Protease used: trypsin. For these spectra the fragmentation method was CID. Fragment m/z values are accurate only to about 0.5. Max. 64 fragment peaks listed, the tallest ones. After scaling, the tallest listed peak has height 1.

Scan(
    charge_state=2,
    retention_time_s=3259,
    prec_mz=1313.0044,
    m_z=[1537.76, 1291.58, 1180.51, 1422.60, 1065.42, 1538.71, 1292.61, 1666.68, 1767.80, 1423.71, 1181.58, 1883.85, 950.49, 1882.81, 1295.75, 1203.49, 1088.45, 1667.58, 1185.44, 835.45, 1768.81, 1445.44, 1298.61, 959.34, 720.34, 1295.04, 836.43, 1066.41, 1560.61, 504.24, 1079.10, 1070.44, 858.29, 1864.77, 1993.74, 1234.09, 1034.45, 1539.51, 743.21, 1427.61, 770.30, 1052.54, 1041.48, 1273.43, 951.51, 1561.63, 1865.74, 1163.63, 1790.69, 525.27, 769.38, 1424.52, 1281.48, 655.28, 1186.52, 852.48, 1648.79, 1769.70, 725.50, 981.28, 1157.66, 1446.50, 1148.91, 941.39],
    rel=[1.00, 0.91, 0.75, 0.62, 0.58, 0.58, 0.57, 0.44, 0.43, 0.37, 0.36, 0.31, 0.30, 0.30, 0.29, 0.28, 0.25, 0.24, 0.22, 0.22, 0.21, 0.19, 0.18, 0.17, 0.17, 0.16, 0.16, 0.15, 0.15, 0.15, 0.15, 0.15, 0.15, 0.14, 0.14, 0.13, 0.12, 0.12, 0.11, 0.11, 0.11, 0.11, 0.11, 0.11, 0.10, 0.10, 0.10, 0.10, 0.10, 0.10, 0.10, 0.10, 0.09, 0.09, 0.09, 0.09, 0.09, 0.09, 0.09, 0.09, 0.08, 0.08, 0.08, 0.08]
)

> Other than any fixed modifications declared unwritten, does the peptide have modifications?
No.

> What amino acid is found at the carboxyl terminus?
K, that is, lysine.

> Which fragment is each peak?
504.24 (y4) | 720.34 (y6) | 835.45 (y7) | 950.49 (y8) | 1065.42 (y9) | 1180.51 (y10) | 655.28 (y11^2) | 1422.60 (y12) | 1537.76 (y13) | 769.38 (y13^2) | 1666.68 (y14) | 1767.80 (y15) | 1882.81 (y16) | 1234.09 (y20^2) | 743.21 (b6) | 858.29 (b7) | 959.34 (b8) | 1088.45 (b9) | 1203.49 (b10) | 1560.61 (b13) | 1790.69 (b15) | 1864.77 (y16-H2O) | 1079.10 (y18-H2O^2) | 941.39 (b8-H2O) | 1070.44 (b9-H2O) | 1185.44 (b10-H2O) | 1298.61 (b11-H2O) | 1427.61 (b12-H2O) | 951.51 (y8 M+1) | 1066.41 (y9 M+1) | 1181.58 (y10 M+1) | 1186.52 (b10-H2O M+1) | 1423.71 (y12 M+1) | 1538.71 (y13 M+1) | 1561.63 (b13 M+1) | 1667.58 (y14 M+1) | 1768.81 (y15 M+1) | 1883.85 (y16 M+1)

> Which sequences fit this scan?
ASYEYEDTEDIEDDDDTDDLEK (prob. 99%)

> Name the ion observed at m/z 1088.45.
Ion: b9. m/z: 1088.45. Corresponds to the first 9 residues (ASYEYEDTE), charge 1+.

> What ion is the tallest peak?
m/z 1537.76, ion y13, the last 13 residues (DIEDDDDTDDLEK), charge 1+.

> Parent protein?
Multidrug efflux pump subunit AcrA (Membrane-fusion protein) (SAMN02745229_00488, A0A1M5T5S8, Butyrivibrio fibrisolvens), residues 72 to 93.